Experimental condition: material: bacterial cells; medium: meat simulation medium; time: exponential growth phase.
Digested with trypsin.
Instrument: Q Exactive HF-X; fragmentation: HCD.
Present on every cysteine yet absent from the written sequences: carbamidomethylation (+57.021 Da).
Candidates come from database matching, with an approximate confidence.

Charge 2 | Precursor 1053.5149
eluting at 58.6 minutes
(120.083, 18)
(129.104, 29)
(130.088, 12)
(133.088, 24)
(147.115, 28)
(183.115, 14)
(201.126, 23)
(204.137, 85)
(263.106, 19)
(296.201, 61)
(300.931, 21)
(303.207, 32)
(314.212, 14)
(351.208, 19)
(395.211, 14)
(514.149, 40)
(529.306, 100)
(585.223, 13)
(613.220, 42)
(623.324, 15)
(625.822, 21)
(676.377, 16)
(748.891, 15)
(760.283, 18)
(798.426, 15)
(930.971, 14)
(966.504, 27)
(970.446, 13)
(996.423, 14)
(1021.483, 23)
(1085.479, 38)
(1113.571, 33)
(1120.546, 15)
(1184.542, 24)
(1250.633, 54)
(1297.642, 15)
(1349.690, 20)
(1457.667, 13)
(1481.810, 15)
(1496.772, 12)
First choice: VTIFSTCLVDM(+15.99)M(+15.99)FPEVGK
Confidence: high, 99%
Next best: nothing close
PTMs: oxidation on M11 and oxidation on M12 | Calculated mass: 2104.9883 Da | Precursor error: +12.8 ppm | Matched intensity: 55% | Bonds covered: 12 of 17 | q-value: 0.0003 | Source protein: Iron-sulfur oxidase component (lutA, A0A1D2K8Z4) | Species: Brochothrix thermosphacta
Peaks accounted for: {"120.083": "immonium F", "129.104": "y1-H2O", "130.088": "y1-NH3", "147.115": "y1", "183.115": "b2-H2O", "201.126": "b2", "204.137": "y2", "296.201": "b3-H2O", "303.207": "y3", "314.212": "b3", "529.306": "y5", "676.377": "y6", "970.446": "y8", "1021.483": "y9-CH4SO", "1085.479": "y9", "1120.546": "y10-CH4SO", "1184.542": "y10", "1297.642": "y11", "1457.667": "y12"}